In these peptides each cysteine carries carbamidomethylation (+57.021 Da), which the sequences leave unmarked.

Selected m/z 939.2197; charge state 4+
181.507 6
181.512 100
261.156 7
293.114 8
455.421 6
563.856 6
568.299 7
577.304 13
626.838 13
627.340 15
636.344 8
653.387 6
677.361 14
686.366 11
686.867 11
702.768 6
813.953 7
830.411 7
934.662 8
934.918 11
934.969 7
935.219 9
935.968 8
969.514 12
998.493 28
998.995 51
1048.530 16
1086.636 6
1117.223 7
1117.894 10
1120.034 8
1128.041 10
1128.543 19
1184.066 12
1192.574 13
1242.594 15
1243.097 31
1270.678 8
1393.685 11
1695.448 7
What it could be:
* EYIPRNPVTTVTQCVPEMSEHEANTNAVILVNK (probable, 90%)
Modified residues: only the fixed ones
Chemical formula: C161H261N45O54S2
Calculated monoisotopic mass: 3752.8502 Da
Mass error: -0.1 ppm
Intensity explained: 52%
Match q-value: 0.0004
Order not fixed by the main ion series: E1-Y2, I3-V8, T9-V11, P16-V31, N32-K33
Annotated peaks:
261.156 y(2)
998.493 y(18)^2
1128.041 y(20)^2
1242.594 y(22)^2
293.114 b(2)
969.514 b(8)
1270.678 b(11)
686.366 b(12)^2
830.411 b(14)^2
577.304 b(10)-18^2
626.838 b(11)-18^2
677.361 b(12)-18^2
934.969 precursor-17^4
627.340 b(11)-18^2 iso1
686.867 b(12)^2 iso1
935.219 precursor-17^4 iso1
998.995 y(18)^2 iso1
1128.543 y(20)^2 iso1
1243.097 y(22)^2 iso1

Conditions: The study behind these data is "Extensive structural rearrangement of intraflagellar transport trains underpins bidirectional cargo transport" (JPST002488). Sample source (organism): Chlamydomonas reinhardtii. Conditions of this sample: strain: CC-4422 (dhc1b-3, mt+); genotype: dhc1b-3 temperature-sensitive dynein-2 heavy chain mutant; material: cilia; treatment: 34 °C for 10 hours, in situ DSSO cross-linking; medium: Tris-acetate-phosphate (TAP); extract: DSSO cross-linked peptides, size exclusion chromatography fraction; fraction: SEC A4. enzyme=trypsin. Acquisition was done on Orbitrap Eclipse.